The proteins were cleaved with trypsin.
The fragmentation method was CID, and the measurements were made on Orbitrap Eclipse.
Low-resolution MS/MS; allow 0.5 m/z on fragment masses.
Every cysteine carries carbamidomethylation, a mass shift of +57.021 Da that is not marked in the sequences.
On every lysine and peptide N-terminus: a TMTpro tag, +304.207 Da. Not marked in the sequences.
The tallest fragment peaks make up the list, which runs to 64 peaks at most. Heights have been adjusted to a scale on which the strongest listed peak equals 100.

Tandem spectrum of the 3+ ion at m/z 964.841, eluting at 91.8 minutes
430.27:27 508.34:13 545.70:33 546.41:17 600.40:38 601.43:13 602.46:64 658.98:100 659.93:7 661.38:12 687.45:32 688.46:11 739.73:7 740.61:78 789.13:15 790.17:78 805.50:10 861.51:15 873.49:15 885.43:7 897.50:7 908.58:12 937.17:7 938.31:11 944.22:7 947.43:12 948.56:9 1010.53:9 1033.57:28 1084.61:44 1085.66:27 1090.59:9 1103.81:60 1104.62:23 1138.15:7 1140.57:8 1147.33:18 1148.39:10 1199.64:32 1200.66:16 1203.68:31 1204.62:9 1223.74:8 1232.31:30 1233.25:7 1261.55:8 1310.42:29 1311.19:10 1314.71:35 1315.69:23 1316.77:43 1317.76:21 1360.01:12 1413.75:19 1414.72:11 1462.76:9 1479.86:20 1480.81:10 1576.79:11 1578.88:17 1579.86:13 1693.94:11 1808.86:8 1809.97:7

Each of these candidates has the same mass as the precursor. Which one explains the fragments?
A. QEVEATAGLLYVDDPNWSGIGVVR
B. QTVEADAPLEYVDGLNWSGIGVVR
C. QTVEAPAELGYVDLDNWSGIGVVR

Candidate A. Tally of matched b and y ions: 21 for A, 6 for B and 4 for C.

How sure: 99%
Interpreted peaks: 658.98 [b10++] | 790.17 [b12++] | 740.61 [b11++] | 602.46 [b9++] | 1103.81 [b17++] | 1084.61 [y10] | 1316.77 [b10] | 600.40 [y6] | 1314.71 [y12] | 1199.64 [y11] | 687.45 [y7] | 1203.68 [b9] | 1232.31 [b20++] | 1310.42 [b22++] | 1033.57 [b7] | 430.27 [y4] | 1085.66 [y10 isotope] | 1315.69 [y12 isotope] | 1317.76 [b10 isotope] | 1479.86 [b11] | 1413.75 [y13] | 1147.33 [b18++] | 1578.88 [b12] | 1200.66 [y11 isotope] | 789.13 [y14++] | 861.51 [b5] | 873.49 [y8] | 601.43 [y6 isotope] | 1579.86 [b12 isotope] | 661.38 [b3] | 1360.01 [b23++] | 688.46 [y7 isotope] | 1576.79 [y14] | 1414.72 [y13 isotope] | 1693.94 [b13] | 1480.81 [b11 isotope] | 1010.53 [b16++] | 1090.59 [b8] | 1204.62 [b9 isotope] | 1462.76 [b11-NH3] | 1808.86 [b14] | 1809.97 [b14 isotope] | 1138.15 [b18-H2O++]